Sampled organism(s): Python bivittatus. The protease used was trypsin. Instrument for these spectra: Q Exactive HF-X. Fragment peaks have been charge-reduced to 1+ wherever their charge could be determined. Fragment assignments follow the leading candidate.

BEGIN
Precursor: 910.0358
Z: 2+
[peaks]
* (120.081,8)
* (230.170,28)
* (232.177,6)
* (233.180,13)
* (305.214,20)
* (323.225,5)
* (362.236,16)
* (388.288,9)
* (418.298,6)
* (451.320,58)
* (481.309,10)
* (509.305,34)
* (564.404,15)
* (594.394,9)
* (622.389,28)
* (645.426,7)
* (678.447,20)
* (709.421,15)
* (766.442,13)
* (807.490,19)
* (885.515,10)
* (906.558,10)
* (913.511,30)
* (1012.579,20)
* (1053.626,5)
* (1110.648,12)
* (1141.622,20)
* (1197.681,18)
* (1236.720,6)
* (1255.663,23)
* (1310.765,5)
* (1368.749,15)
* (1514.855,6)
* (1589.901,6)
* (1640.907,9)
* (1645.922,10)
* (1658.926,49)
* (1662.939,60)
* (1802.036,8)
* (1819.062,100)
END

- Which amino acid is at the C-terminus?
  K, lysine.

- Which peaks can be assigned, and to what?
  y1 +K(+304.21) at 451.320, y2 +I at 564.404, y3 +N at 678.447, y4 +E at 807.490, y5 +V at 906.558, y6 +F at 1053.626, y7 +G at 1110.648, y8 +S at 1197.681, y9 +I at 1310.765, b1 +(+304.21)-G at 362.236, b2 +F at 509.305, b3 +I at 622.389, b4 +S at 709.421, b5 +G at 766.442, b6 +F at 913.511, b7 +V at 1012.579, b8 +E at 1141.622, b9 +N at 1255.663, b10 +I at 1368.749, a2 at 481.309, a3 at 594.394, a6 at 885.515, prec at 1819.062, F immonium at 120.081, intact tag at 305.214

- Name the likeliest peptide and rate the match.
  #1 (+304.21)-GFISGFVENIK(+304.21) 99%

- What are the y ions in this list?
  y1, y2, y3, y4, y5, y6, y7, y8 and y9.

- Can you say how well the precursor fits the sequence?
  The deviation from the calculated m/z of 910.0341 is +1.9 ppm.

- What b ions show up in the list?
  b1, b2, b3, b4, b5, b6, b7, b8, b9 and b10.